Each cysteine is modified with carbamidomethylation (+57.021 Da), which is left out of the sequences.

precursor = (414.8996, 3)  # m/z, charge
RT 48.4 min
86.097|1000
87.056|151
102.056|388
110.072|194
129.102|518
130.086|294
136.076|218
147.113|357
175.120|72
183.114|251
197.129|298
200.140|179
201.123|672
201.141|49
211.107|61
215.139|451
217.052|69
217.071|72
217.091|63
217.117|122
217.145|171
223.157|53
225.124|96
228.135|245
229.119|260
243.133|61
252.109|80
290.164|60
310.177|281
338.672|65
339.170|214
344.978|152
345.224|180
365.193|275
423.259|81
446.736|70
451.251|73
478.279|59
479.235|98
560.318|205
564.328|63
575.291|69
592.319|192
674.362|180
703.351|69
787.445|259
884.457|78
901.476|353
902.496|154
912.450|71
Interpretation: VELNLNHIYK 0.99
Mods: none
Chemical formula: C57H91N15O16
Error: +0.1 ppm
Bond coverage: 8 of 9
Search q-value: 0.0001
Source protein: Multiple sugar-binding transport ATP-binding protein MsmK (msmK, Q00752)
Taxon: Streptococcus mutans
Fragment assignments: 86.097 = Imm-L/I, 201.123 = a2, 129.102 = y1-H2O, 215.139 = int. EL-CO, 102.056 = Imm-E, 147.113 = y1, 901.476 = y7, 130.086 = y1-NH3, 310.177 = y2, 365.193 = int. LNH, 229.119 = b2, 787.445 = y6, 228.135 = int. LN, 136.076 = Imm-Y, 560.318 = y4, 110.072 = Imm-H, 674.362 = y5, 200.140 = int. LN-CO, 87.056 = Imm-N, 479.235 = int. NLNH, 225.124 = int. EL-H2O, 423.259 = y3, 252.109 = int. NH, 884.457 = y7-NH3, 451.251 = y7++, 243.133 = int. EL, 211.107 = b2-H2O, 478.279 = int. LNHI

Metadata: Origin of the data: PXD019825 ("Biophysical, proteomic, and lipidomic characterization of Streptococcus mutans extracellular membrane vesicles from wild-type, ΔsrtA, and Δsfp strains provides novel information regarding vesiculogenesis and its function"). Organism of origin: Streptococcus mutans serotype C. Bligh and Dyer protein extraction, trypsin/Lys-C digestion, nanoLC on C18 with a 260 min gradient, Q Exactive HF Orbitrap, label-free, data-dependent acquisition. Recorded for this sample: material: cytoplasmic membrane; medium: Terleckyj defined medium; genotype: sfp deletion. enzyme=trypsin. Instrument of acquisition: Q Exactive HF.